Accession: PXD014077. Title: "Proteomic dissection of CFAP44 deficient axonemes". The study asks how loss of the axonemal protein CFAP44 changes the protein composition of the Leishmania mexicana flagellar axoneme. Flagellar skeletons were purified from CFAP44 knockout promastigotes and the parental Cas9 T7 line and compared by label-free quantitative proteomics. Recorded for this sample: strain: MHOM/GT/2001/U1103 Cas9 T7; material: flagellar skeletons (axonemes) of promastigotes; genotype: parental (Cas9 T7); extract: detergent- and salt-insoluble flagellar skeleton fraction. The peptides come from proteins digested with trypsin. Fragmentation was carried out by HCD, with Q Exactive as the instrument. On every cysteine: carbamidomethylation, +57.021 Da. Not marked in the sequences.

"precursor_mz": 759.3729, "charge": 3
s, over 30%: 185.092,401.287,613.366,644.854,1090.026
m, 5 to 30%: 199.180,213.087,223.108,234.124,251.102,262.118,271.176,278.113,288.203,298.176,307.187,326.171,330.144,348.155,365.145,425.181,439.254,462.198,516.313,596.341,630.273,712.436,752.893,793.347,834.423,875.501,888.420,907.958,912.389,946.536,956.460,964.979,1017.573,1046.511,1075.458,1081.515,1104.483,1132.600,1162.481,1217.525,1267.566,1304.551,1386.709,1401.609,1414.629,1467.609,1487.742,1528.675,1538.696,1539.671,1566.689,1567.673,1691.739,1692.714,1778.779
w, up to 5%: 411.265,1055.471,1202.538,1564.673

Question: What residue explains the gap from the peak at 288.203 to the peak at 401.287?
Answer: Gap: 113.084 | Match: leucine or isoleucine (L/I) | Residue mass: 113.084

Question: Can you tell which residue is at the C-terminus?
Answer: Arginine, written R.

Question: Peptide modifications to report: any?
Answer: No modification to report.

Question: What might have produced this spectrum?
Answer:
* PSYNFYTDRDAAYVPDILR [0.99]

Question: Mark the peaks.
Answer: 288.203 (y2), 401.287 (y3), 516.313 (y4), 613.366 (y5), 307.187 (y5^2), 712.436 (y6), 875.501 (y7), 946.536 (y8), 1017.573 (y9), 1132.600 (y10), 644.854 (y11^2), 752.893 (y13^2), 834.423 (y14^2), 907.958 (y15^2), 964.979 (y16^2), 1046.511 (y17^2), 1090.026 (y18^2), 185.092 (b2), 348.155 (b3), 462.198 (b4), 630.273 (b10^2), 1401.609 (b12), 1564.673 (b13), 271.176 (y2-17), 596.341 (y5-17), 1386.709 (y12-17), 1487.742 (y13-17), 956.460 (y16-17^2), 1081.515 (y18-17^2), 330.144 (b3-18), 213.087 (internal PD), 223.108 (internal SY-28), 234.124 (internal NF-28), 251.102 (internal SY), 262.118 (internal NF), 278.113 (internal YN), 326.171 (internal PDI), 365.145 (internal SYN), 425.181 (internal YNF), 439.254 (internal PDIL)

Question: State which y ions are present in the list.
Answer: y2, y3, y4, y5, y6, y7, y8, y9, y10, y11, y13, y14, y15, y16, y17 and y18.

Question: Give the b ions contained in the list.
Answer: b2, b3, b4, b10, b12 and b13.

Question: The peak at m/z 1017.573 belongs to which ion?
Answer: m/z 1017.573 corresponds to y9, i.e. the last 9 residues (AAYVPDILR), charge 1+.